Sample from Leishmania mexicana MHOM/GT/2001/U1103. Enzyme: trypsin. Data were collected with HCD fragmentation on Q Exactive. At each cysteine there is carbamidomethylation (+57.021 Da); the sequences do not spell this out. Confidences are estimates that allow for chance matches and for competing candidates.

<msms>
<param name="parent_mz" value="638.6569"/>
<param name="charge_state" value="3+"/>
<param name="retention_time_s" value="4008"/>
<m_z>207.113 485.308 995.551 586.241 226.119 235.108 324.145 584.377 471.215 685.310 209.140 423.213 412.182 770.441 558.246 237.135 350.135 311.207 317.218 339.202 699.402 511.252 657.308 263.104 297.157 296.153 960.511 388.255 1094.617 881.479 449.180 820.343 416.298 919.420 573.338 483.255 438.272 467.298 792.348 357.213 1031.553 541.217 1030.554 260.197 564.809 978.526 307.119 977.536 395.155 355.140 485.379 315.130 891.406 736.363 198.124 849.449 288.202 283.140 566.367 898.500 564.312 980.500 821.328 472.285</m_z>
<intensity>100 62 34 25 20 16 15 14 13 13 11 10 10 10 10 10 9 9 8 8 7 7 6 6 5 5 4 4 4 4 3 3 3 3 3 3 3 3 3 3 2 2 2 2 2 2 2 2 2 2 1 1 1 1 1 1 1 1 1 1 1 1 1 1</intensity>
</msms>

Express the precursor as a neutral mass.
(m/z − 1.00728) × 3 = 1912.949 Da.

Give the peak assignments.
260.197 y2+ +LK; 317.218 y3+ +G; 388.255 y4+ +A; 485.308 y5+ +P; 584.377 y6+ +V; 699.402 y7+ +D; 770.441 y8+ +A; 898.500 y9+ +Q; 995.551 y10+ +P; 1094.617 y11+ +V; 235.108 b2+ +SF; 350.135 b3+ +D; 820.343 b6+ +FWH; 881.479 y9-NH3+; 977.536 y10-H2O+; 978.526 y10-NH3+; 207.113 a2+; 792.348 a6+; 198.124 PQ-CO internal; 209.140 HV-CO internal; 226.119 PQ internal; 237.135 HV internal; 263.104 FD internal; 296.153 WH-CO internal; 297.157 PQA internal; 315.130 QAD internal; 324.145 WH internal; 339.202 PAGL internal; 412.182 PQAD internal; 423.213 WHV internal; 449.180 DFW internal; 471.215 FWH internal; 511.252 PQADV internal; 586.241 DFWH internal

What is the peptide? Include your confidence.
SFDFWHVPQADVPAGLK
Assignment confidence: almost certain, 99%